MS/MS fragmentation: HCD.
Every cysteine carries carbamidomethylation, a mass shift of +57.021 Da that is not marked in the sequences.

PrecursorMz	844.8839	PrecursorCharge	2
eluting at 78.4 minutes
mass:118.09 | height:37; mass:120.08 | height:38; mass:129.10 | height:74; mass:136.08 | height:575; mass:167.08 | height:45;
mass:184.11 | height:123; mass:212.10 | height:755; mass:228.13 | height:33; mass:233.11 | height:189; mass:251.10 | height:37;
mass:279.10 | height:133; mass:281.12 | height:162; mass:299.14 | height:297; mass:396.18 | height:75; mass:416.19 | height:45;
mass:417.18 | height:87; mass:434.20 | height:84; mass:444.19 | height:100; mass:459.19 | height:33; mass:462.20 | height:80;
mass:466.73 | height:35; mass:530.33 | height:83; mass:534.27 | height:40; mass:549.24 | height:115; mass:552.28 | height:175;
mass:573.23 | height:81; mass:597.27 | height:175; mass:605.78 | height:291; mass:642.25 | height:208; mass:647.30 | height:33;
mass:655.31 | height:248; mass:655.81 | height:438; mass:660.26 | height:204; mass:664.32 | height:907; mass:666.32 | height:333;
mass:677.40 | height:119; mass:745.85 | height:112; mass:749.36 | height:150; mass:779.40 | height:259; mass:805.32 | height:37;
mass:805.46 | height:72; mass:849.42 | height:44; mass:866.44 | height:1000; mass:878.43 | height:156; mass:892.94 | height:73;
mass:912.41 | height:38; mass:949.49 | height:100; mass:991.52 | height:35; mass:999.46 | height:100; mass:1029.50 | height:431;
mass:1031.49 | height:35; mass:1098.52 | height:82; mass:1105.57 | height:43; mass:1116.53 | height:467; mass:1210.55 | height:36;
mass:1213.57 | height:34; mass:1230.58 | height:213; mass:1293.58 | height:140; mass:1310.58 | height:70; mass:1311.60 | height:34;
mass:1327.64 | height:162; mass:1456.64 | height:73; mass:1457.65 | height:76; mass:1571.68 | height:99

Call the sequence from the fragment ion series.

The precursor, m/z 844.8839 with charge state 2+, has neutral mass 1687.753 Da.

Here is the y series, read from the C-terminus and starting from water plus a proton (19.018):
y1 118.09: +99.07 = V
y2 233.11: +115.02 = D
y3 396.18: +163.07 = Y
y4 552.28: +156.10 = R
y5 666.32: +114.04 = N
y6 779.40: +113.08 = L/I
y7 866.44: +87.04 = S
y8 1029.50: +163.06 = Y
y9 1116.53: +87.03 = S
y10 1230.58: +114.05 = N
y11 1327.64: +97.06 = P
Remainder from the last y ion to MH+: 361.12 = a gap of unknown composition

Reading from the N-terminal end, the b series starts at a proton (1.007):
b ion 459.19: +458.18 = a gap of unknown composition
b ion 573.23: +114.04 = N
b ion 660.26: +87.03 = S
b ion 1293.58: +633.32 = a gap of unknown composition
b ion 1456.64: +163.06 = Y
b ion 1571.68: +115.04 = D
Subtract the last b ion from the whole peptide (MH+, less water): 99.07 = V

Combined: <gap 361.12>PNSYSLNRYDV. These steps give only the mass of each gap. Any L could be I.

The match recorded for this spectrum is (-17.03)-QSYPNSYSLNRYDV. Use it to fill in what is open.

361.12 = (-17.03)-QSY (calculated 361.127)
Total: 1687.748 Da calculated, 1687.753 Da from the precursor.

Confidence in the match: high
Assigned peaks: 118.09 y1; 136.08 imm Y; 184.11 int(PN-CO); 212.10 int(PN); 228.13 int(LN); 233.11 y2; 251.10 int(SY); 279.10 int(YD); 281.12 int(PNS-H2O); 299.14 int(PNS); 396.18 y3; 459.19 b4; 462.20 int(SYPN); 534.27 y4-H2O; 549.24 int(NRYD); 552.28 y4; 573.23 b5; 642.25 b6-H2O; 647.30 b11(2+); 655.31 y11-H2O(2+); 655.81 y11-NH3(2+); 660.26 b6; 664.32 y11(2+); 666.32 y5; 745.85 y12(2+); 779.40 y6; 805.32 b7-H2O; 849.42 y7-NH3; 866.44 y7; 1029.50 y8; 1098.52 y9-H2O; 1116.53 y9; 1213.57 y10-NH3; 1230.58 y10; 1293.58 b11; 1310.58 y11-NH3; 1327.64 y11; 1456.64 b12; 1457.65 b12 M+1; 1571.68 b13